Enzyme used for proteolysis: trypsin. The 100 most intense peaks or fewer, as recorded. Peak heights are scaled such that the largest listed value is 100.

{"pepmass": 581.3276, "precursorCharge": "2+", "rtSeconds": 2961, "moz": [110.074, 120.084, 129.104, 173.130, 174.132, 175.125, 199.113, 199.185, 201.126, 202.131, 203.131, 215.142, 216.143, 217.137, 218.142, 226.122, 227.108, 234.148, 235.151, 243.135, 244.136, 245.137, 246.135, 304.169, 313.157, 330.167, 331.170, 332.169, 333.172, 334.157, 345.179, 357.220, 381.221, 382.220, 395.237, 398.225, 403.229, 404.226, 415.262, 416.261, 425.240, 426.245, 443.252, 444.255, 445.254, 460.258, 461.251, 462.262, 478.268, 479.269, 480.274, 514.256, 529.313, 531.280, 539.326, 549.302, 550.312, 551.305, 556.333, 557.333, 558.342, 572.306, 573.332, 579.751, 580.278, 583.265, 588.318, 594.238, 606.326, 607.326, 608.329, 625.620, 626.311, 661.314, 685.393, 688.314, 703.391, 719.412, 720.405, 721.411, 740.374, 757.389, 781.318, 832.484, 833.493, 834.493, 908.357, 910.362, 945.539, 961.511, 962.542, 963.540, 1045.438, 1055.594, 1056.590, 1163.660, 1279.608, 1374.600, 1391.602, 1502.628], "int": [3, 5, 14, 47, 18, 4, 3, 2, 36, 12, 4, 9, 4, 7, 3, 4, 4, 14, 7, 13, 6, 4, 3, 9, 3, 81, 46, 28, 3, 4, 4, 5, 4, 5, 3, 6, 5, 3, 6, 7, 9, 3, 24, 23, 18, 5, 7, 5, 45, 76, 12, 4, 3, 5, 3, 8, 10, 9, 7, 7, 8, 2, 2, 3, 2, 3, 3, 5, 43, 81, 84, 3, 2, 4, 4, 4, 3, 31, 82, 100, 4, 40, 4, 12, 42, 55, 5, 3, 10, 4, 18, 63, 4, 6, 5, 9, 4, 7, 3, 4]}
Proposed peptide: SLEIIGAPFSK (0.99)
Modifications: none; Precursor error: -3.0 ppm; Matched intensity: 27%; Bonds covered: 8 of 10; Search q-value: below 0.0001; Measured neutral mass: 1160.641 Da; Order not shown by the fragments: S1-L2, S10-K11
Fragment assignments:
mz,ion
129.104,y_1-H2O
173.130,a_2
201.126,b_2
202.131,b_2 13C
226.122,internal-GAP
234.148,y_2
330.167,b_3
381.221,y_3
425.240,b_4-H2O
426.245,b_4-H2O 13C
443.252,b_4
460.258,y_4-H2O
478.268,y_4
549.302,y_5
556.333,b_5
588.318,y_6-H2O
606.326,y_6
719.412,y_7
832.484,y_8